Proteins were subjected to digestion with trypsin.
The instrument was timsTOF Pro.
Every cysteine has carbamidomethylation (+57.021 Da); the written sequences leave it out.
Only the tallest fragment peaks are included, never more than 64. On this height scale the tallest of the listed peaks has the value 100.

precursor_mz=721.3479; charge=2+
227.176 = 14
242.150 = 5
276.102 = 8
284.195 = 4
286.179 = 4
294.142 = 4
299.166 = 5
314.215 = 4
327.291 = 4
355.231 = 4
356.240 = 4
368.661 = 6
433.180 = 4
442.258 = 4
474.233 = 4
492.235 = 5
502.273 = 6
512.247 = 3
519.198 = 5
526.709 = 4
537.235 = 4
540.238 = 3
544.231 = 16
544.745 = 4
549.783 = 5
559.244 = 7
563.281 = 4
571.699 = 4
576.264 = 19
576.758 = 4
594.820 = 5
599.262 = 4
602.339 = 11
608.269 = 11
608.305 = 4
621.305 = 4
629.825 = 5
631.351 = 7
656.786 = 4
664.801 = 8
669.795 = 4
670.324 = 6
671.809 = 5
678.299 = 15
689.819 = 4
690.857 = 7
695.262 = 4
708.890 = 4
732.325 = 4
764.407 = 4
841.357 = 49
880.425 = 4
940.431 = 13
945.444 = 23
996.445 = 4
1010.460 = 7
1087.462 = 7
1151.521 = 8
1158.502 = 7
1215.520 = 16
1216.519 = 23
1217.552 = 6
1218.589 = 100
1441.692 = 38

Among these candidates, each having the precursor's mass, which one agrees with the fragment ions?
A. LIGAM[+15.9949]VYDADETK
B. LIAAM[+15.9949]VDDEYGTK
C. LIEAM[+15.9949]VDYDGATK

LIGAM[+15.9949]VYDADETK, choice A. Matching the b and y ions to the spectrum gives 15 for A, 5 for B and 4 for C.

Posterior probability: 0.99
Labelled peaks: 227.176: b2, 242.150: internal IGA, 276.102: internal GAM[+15.9949], 284.195: b3, 355.231: b4, 492.235: y4, 502.273: b5, 544.231: y9²⁺, 576.264: y11-CH4SO²⁺, 599.262: y11-H2O²⁺, 608.269: y11²⁺, 664.801: y12²⁺, 678.299: y6, 764.407: b7, 841.357: y7, 940.431: y8, 1087.462: y9, 1151.521: y11-CH4SO, 1158.502: y10, 1215.520: y11, 1216.519: y11 M+1, 1441.692: p